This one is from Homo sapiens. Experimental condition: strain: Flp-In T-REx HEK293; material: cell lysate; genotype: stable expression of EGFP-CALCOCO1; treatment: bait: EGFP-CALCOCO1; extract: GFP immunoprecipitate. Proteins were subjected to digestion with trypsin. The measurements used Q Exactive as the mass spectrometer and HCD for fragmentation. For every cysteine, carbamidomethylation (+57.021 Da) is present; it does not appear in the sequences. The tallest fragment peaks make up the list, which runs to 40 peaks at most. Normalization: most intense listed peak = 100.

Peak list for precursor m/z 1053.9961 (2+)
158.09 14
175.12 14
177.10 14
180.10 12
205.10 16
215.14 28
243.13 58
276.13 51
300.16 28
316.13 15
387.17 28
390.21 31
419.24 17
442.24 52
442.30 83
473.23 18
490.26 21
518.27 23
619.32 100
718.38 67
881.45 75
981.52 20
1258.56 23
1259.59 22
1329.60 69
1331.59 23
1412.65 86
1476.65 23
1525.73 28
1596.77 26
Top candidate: LEGFALM(+15.99)ADM(+31.99)VYVTQSAGR, fairly high
PTMs: oxidation on M7 and dioxidation on M10 | Share of listed intensity explained: 73% | Bond coverage: 11 of 18 | Measured neutral mass: 2105.978 Da | Order taken from the database: L1-E2, F4-A5, D9-V11, T14-Q15, S16-G18
Identified fragments: 158.09 y1-NH3; 175.12 y1; 177.10 GF-CO internal; 205.10 GF internal; 215.14 a2; 243.13 b2; 276.13 GFA internal; 300.16 b3; 390.21 y4; 490.26 a5; 518.27 b5; 619.32 y6; 718.38 y7; 881.45 y8; 1258.56 y11; 1329.60 y12; 1412.65 y13-CH4SO; 1476.65 y13; 1525.73 y14-CH4SO; 1596.77 y15-CH4SO